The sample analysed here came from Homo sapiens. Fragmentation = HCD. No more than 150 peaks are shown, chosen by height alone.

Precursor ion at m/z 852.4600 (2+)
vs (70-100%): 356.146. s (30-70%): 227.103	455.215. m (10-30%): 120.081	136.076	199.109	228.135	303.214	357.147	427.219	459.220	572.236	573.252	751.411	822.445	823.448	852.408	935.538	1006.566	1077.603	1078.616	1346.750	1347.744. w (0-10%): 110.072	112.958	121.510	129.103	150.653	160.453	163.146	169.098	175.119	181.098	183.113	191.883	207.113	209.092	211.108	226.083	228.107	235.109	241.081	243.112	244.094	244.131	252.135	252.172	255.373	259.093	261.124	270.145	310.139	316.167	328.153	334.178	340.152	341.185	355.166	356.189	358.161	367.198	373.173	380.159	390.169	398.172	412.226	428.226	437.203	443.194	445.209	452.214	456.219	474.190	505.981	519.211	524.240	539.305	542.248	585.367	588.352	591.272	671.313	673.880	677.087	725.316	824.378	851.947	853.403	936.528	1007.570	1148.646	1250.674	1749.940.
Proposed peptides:
1) INEPTAAAIAYGLDKR via the M+1 peak | 90%
Modified residues: none | Theoretical neutral mass: 1701.9050 Da | Intensity explained: 33% | Cleavages seen: 11 of 15 | Protein: Endoplasmic reticulum chaperone BiP (HSPA5, P11021) | Residues: 199-214 | Protein's organism: Homo sapiens | Order taken from the database: I1-N2, P4-T5, G12-D14
Ions assigned:
* 136.076 = imm(Y)
* 175.119 = y1
* 211.108 = b2-NH3
* 228.135 = b2
* 244.131 = internal-TAA
* 252.135 = internal-PTA-H2O
* 270.145 = internal-PTA
* 303.214 = y2
* 310.139 = internal-EPT-H2O
* 328.153 = internal-EPT
* 334.178 = internal-YGL
* 340.152 = b3-NH3
* 341.185 = internal-PTAA
* 437.203 = b4-NH3
* 539.305 = y10 2+
* 588.352 = y5
* 673.880 = y13 2+
* 751.411 = y6
* 822.445 = y7
* 823.448 = y7 iso1
* 935.538 = y8
* 1006.566 = y9
* 1007.570 = y9 iso1
* 1077.603 = y10
* 1078.616 = y10 iso1
* 1148.646 = y11
* 1346.750 = y13
* 1347.744 = y13 iso1